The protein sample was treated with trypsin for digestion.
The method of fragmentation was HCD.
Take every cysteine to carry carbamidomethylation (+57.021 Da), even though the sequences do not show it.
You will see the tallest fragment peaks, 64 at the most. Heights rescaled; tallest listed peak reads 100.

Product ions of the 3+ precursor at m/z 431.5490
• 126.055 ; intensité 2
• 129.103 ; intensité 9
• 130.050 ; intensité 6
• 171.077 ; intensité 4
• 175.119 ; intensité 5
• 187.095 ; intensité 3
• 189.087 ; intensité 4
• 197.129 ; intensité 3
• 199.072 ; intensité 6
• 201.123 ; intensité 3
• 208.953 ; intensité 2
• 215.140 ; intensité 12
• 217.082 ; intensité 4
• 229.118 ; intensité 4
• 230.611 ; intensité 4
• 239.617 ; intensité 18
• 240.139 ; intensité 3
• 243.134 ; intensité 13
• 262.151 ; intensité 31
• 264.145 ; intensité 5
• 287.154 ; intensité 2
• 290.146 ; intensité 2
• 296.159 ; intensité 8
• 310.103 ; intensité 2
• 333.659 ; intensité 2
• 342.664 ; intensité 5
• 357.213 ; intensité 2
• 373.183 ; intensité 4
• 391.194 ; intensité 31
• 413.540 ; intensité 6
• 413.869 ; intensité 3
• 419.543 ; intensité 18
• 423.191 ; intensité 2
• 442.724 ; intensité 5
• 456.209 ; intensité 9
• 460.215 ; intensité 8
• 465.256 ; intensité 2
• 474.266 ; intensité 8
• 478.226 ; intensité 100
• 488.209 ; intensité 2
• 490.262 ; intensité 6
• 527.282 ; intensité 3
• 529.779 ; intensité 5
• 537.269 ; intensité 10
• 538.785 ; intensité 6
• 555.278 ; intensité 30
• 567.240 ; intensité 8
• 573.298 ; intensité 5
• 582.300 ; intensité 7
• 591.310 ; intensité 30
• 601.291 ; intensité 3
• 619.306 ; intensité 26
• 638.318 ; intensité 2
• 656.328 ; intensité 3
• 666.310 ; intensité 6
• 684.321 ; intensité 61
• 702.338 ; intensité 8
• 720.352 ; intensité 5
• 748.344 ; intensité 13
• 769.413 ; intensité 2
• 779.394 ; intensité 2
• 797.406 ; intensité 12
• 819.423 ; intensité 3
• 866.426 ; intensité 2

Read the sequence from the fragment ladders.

Given a precursor m/z of 431.5490 and a charge of 3+, the neutral mass equals 1291.625 Da.

y ladder from the C-terminus, baseline water + proton = 19.018:
y1 175.119: +156.101 = R
y2 262.151: +87.032 = S
y3 391.194: +129.043 = E
y4 478.226: +87.032 = S
y5 591.310: +113.084 = L/I
y6 720.352: +129.042 = E
y7 819.423: +99.071 = V
From: last y ion; to: whole peptide (MH+); difference: 473.21 = a gap that this step does not resolve

b ladder (N-terminus first), start = proton (1.007):
b2 217.082: +216.075 = a gap (could be D + T, or E + S, in either order)
b(n) 702.338: +485.256 = a gap that this step does not resolve

Given the precursor mass, the b ion at 217.082 and the y ion at 819.423 break bonds that are 257.13 apart: a gap (could be A + W, or E + K, or R + T, in either order)

What the steps support is [gap 216.075][gap 257.13]VELSESR; they leave the rest open. Read L as L or I.

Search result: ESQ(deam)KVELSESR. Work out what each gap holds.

ES accounts for the 216.075 gap (calc. 216.075).
Q(deam)K accounts for the 257.13 gap (calc. 257.138).
The whole peptide comes to 1291.626 Da, against 1291.625 measured.

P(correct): 99%
Peak identities: {"y1": 175.119, "y2": 262.151, "y3": 391.194, "y4": 478.226, "y4++": 239.617, "y5": 591.310, "y5++": 296.159, "y6": 720.352, "y7": 819.423, "y8++": 474.266, "y9++": 538.785, "y10++": 582.300, "b2": 217.082, "b6": 702.338, "y3-H2O": 373.183, "y3-H2O++": 187.095, "y4-H2O": 460.215, "y4-H2O++": 230.611, "y5-H2O++": 287.154, "y8-H2O++": 465.256, "y9-H2O++": 529.779, "b2-H2O": 199.072, "b4-H2O": 456.209, "b5-H2O": 555.278, "b6-H2O": 684.321, "b6-H2O++": 342.664, "b7-H2O": 797.406, "b8-H2O++": 442.724, "a2": 189.087, "internal-LS": 201.123, "internal-EL-CO": 215.140, "internal-VE": 229.118, "internal-EL": 243.134, "internal-Q(deam)KV": 357.213}